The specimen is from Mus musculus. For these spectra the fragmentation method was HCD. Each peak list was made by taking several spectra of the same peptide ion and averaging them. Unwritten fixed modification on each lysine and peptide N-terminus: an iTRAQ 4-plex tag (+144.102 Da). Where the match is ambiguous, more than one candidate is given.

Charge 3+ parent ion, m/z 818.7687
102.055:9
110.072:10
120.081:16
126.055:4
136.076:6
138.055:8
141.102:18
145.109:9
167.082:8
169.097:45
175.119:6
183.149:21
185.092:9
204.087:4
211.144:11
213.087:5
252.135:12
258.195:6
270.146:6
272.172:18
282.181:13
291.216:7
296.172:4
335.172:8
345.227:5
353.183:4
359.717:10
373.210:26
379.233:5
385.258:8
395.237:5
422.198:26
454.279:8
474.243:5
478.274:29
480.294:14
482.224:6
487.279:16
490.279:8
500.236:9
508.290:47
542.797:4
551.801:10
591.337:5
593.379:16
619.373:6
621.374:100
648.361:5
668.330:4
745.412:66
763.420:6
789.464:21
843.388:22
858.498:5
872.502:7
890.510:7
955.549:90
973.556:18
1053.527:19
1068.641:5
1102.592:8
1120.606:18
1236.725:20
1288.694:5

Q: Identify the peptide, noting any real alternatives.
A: LSYLPATTEPALPIPGHS[Phospho]LPR, 0.99

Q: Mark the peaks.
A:
ion	m/z
immonium E	102.055
immonium H	110.072
immonium Y	136.076
int PA-CO	141.102
whole tag	145.109
int PA	169.097
y1+	175.119
int LP-CO	183.149
int LP	211.144
int PAT-H2O	252.135
b1+	258.195
int PAT	270.146
y2+	272.172
int LPA	282.181
y5-H3PO4++	296.172
b2+	345.227
y7-H3PO4++	373.210
int PALP	379.233
y3+	385.258
y7++	422.198
y4-H3PO4+	454.279
y9-H3PO4++	478.274
a3+	480.294
b3-H2O+	490.279
int PATTE	500.236
b3+	508.290
y5-H3PO4+	591.337
a4+	593.379
b4+	621.374
y6-H3PO4+	648.361
y7-H3PO4+	745.412
b6+	789.464
y7+	843.388
y8-H3PO4+	858.498
b7-H2O+	872.502
b7+	890.510
y9-H3PO4+	955.549
b8-H2O+	973.556
y9+	1053.527
y10-H3PO4+	1068.641
b9-H2O+	1102.592
b9+	1120.606
y12-H3PO4+	1236.725
b11+	1288.694